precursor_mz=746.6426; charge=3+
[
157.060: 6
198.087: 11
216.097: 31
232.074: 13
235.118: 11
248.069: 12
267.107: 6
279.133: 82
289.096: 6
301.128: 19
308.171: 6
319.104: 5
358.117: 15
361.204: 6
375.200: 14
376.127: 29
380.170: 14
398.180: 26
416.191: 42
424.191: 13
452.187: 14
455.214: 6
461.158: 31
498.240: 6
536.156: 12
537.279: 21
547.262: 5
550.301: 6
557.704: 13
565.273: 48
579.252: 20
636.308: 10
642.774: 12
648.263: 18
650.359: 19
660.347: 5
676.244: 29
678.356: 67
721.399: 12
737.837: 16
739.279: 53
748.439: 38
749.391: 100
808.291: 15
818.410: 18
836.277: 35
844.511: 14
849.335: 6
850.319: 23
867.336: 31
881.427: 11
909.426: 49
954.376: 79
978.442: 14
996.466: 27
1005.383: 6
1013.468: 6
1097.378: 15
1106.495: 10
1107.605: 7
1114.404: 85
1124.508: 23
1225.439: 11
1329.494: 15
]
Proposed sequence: GAEGHLLAC(+57.02)SQC(+57.02)SQC(+57.02)YHPY
ID confidence: secure
PTMs: carbamidomethylation on C9, carbamidomethylation on C12 and carbamidomethylation on C15 | Chemical formula: C93H136N28O31S3 | Calculated mass: 2236.9088 Da | Share of listed intensity explained: 80% | Species: Homo sapiens | Observed mass: 2236.906 Da
Peak annotations: 749.39 b8+, 1114.40 y8+, 279.13 y2+, 954.38 y7+, 678.36 b7+, 739.28 y5+, 909.43 b9+, 565.27 b6+, 416.19 y3+, 867.34 y6+, 216.10 SQ internal, 461.16 C(+57.02)YH internal, 376.13 C(+57.02)SQ internal, 398.18 y3-H2O+, 1124.51 b11+, 850.32 y6-NH3+, 537.28 a6+, 579.25 y4+, 301.13 YH internal, 650.36 a7+, 1097.38 y8-NH3+, 358.12 C(+57.02)SQ-H2O internal, 1329.49 y10+, 452.19 b5+, 375.20 b8++, 978.44 b10-H2O+, 232.07 AC(+57.02) internal, 557.70 y8++, 424.19 a5+, 248.07 C(+57.02)S internal, 642.77 b12++, 721.40 a8+, 536.16 C(+57.02)SQC(+57.02) internal, 881.43 a9+, 198.09 SQ-H2O internal, 1225.44 y9-NH3+, 235.12 HP internal, 1106.50 b11-H2O+, 455.21 b9++, 308.17 GHL internal, 289.10 QC(+57.02) internal, 319.10 AC(+57.02)S internal, 660.35 b7-H2O+, 547.26 b6-H2O+

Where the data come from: The origin of the sample is Homo sapiens. The sample: strain: K562; treatment: none (nuclear proteome); extract: nuclear extract, FASP digest; method: label-free, SAX fractionation; fraction: SAX pH 8. Fragmented by HCD.